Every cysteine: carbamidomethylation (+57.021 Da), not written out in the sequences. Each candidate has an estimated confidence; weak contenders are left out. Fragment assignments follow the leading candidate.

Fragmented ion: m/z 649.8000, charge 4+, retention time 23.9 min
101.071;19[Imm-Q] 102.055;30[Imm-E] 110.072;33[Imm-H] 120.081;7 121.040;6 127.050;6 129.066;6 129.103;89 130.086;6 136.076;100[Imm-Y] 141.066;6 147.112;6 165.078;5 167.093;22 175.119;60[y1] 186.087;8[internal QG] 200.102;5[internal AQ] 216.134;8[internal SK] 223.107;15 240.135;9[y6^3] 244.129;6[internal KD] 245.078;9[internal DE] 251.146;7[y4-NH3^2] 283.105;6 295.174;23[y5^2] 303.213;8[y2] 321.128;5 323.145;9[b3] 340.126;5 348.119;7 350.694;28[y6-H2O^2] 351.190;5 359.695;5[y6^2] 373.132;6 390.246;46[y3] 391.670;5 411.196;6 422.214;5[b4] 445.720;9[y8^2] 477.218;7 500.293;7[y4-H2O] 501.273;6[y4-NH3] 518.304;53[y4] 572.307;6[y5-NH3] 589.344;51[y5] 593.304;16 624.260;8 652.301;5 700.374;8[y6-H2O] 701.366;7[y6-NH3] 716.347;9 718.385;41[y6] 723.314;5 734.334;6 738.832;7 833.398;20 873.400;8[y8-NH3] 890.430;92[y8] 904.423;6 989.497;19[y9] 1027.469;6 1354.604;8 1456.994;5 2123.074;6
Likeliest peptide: HQGVM[Oxidation]VGMGQKDCYVGDEAQSKR, 0.50; HQGVMVGM[Oxidation]GQKDCYVGDEAQSKR, 0.50
Protein match: Beta-actin-like protein 2 (ACTBL2, Q562R1); Protein positions: 41-63; Protein's organism: Homo sapiens

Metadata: Material from Homo sapiens was analysed. Sample details: material: peripheral blood mononuclear cells; treatment: inflammatory stimulation; extract: cytoplasmic protein fraction; method: Q Exactive, shotgun LC-MS/MS. Protein cleavage by trypsin. These are HCD spectra.